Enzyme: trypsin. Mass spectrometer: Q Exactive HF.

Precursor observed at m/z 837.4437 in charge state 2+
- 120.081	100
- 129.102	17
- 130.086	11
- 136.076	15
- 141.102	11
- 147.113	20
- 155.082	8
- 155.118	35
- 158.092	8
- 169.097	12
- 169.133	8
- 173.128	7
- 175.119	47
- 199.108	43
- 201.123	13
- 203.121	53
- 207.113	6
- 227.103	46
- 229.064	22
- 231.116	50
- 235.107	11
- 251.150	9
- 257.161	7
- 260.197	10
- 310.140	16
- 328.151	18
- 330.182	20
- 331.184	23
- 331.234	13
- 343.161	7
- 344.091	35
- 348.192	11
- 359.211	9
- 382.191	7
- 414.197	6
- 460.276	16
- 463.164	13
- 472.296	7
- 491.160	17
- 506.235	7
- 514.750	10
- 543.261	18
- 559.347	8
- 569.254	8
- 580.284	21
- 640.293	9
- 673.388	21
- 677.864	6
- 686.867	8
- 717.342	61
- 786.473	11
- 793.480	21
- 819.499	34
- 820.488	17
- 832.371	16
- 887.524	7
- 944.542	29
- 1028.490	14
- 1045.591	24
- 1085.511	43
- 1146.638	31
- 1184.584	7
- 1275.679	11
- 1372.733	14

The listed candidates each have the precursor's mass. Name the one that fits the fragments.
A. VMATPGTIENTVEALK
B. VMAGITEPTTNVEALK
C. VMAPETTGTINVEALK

Choice C (VMAPETTGTINVEALK).

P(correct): 0.99
Assignments:
ion	m/z
y1-H2O	129.102
y1-NH3	130.086
y1	147.113
a2	203.121
b2	231.116
y2	260.197
internal PET-H2O	310.140
internal PET	328.151
y3	331.234
internal NVE	343.161
internal NVEA	414.197
y4	460.276
y5	559.347
y6	673.388
y13-H2O 2+	677.864
y13 2+	686.867
y7	786.473
y8	887.524
y9	944.542
y10	1045.591
y11	1146.638
y12	1275.679
y13	1372.733